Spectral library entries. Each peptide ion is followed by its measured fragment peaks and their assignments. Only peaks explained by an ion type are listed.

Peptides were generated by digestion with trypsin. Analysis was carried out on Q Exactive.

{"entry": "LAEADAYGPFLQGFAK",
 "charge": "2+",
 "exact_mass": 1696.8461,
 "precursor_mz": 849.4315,
 "mz_values": [120.081, 129.102, 130.086, 136.076, 147.113, 155.082, 157.134, 173.092, 185.129, 187.072, 201.087, 201.123, 218.151, 242.150, 258.109, 272.125, 298.103, 302.150, 314.171, 316.114, 387.151, 415.236, 422.240, 482.226, 500.238, 533.273, 543.289, 550.298, 663.382, 907.504, 947.505, 964.525, 1127.588, 1198.625, 1313.658, 1384.686],
 "intensity_values": [51, 159, 53, 117, 72, 37, 166, 64, 329, 39, 130, 76, 44, 65, 45, 72, 89, 76, 131, 67, 92, 60, 226, 61, 59, 155, 52, 179, 156, 405, 70, 999, 508, 321, 251, 153],
 "annotation": ["immonium F", "y1-18", "y1-17", "immonium Y", "y1", "internal-GP", "a2", "internal-AE-28", "b2", "internal-AD", "internal-AE", "y2-17", "y2", "internal-LQ", "internal-ADA", "internal-AEA", "internal-EAD-18", "internal-GPF", "b3", "internal-EAD", "internal-AEAD", "internal-GPFL", "y4", "b5-18", "b5", "y5-17", "internal-PFLQG", "y5", "y6", "y8", "y9-17", "y9", "y10", "y11", "y12", "y13"]}
Probability correct: 99%

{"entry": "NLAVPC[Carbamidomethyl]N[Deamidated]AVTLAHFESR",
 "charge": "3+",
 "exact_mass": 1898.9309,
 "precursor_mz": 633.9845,
 "mz_values": [133.044, 143.118, 171.113, 175.119, 183.113, 200.140, 201.124, 211.108, 228.134, 230.096, 258.091, 262.151, 271.176, 281.161, 282.145, 299.172, 347.102, 373.118, 391.196, 444.155, 538.263, 543.224, 623.318, 658.295, 675.322, 694.327, 746.358, 859.444, 943.469, 960.491, 1059.560, 1130.597, 1227.611, 1245.625, 1405.653, 1484.686, 1502.701],
 "intensity_values": [40, 183, 63, 59, 100, 412, 28, 94, 811, 175, 246, 167, 70, 45, 98, 658, 81, 116, 40, 130, 175, 84, 56, 26, 283, 47, 371, 241, 33, 803, 550, 541, 61, 999, 534, 61, 740],
 "annotation": ["immonium C(cam)", "internal-AV-28", "internal-AV", "y1", "internal-VT-18", "a2", "internal-VT", "b2-17", "b2", "internal-PC[Carbamidomethyl]-28", "internal-PC[Carbamidomethyl]", "y2", "a3", "b3-18", "b3-17", "b3", "internal-C[Carbamidomethyl]N[Deamidated]A", "internal-PC[Carbamidomethyl]N[Deamidated]", "y3", "internal-PC[Carbamidomethyl]N[Deamidated]A", "y4", "internal-PC[Carbamidomethyl]N[Deamidated]AV", "y11^2+", "y5-17", "y5", "y12-18^2+", "y6", "y7", "y8-17", "y8", "y9", "y10", "y11-18", "y11", "y12", "y13-18", "y13"]}
Probability correct: 99%

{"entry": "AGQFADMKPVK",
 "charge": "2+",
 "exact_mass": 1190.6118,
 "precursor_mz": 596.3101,
 "mz_values": [84.045, 84.081, 101.072, 120.082, 129.066, 129.103, 130.086, 147.113, 246.182, 257.125, 325.224, 334.140, 343.235, 471.327, 602.370, 717.397, 788.434, 935.502],
 "intensity_values": [129, 549, 419, 68, 161, 999, 323, 553, 433, 205, 60, 165, 475, 92, 151, 203, 348, 331],
 "annotation": ["immonium Q-17", "immonium K-17", "a2", "immonium F", "b2", "y1-18", "y1-17", "y1", "y2", "b3", "y3-18", "internal-FAD", "y3", "y4", "y5", "y6", "y7", "y8"]}
Probability correct: 90%

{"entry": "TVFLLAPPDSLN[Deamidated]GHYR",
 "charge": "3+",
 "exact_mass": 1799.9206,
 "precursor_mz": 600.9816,
 "mz_values": [136.076, 173.129, 175.119, 201.123, 282.181, 300.119, 310.140, 348.192, 532.263, 585.251, 625.285, 647.289, 847.405, 962.435, 1059.484, 1138.524, 1156.532],
 "intensity_values": [156, 296, 105, 326, 157, 38, 43, 107, 326, 90, 58, 203, 161, 106, 536, 57, 999],
 "annotation": ["immonium Y", "a2", "y1", "b2", "internal-LAP", "internal-PDS", "internal-PPD", "b3", "y4", "internal-PDSLN[Deamidated]G", "internal-PPDSLN[Deamidated]", "y5", "y7", "y8", "y9", "y10-18", "y10"]}
Probability correct: 99%

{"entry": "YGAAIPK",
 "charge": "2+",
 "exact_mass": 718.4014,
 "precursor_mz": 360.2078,
 "mz_values": [70.066, 84.081, 86.097, 101.108, 129.102, 130.087, 136.076, 147.113, 200.103, 226.155, 244.166, 292.129, 313.187, 357.249, 363.166, 428.287, 539.319, 556.346],
 "intensity_values": [158, 72, 82, 19, 92, 30, 999, 76, 31, 132, 679, 109, 52, 40, 57, 95, 200, 56],
 "annotation": ["immonium P", "immonium K-17", "immonium L/I", "immonium K", "y1-18", "y1-17", "immonium Y", "y1", "internal-GAA", "y2-18", "y2", "b3", "internal-GAAI", "y3", "b4", "y4", "y6-17", "y6"]}
Probability correct: 99%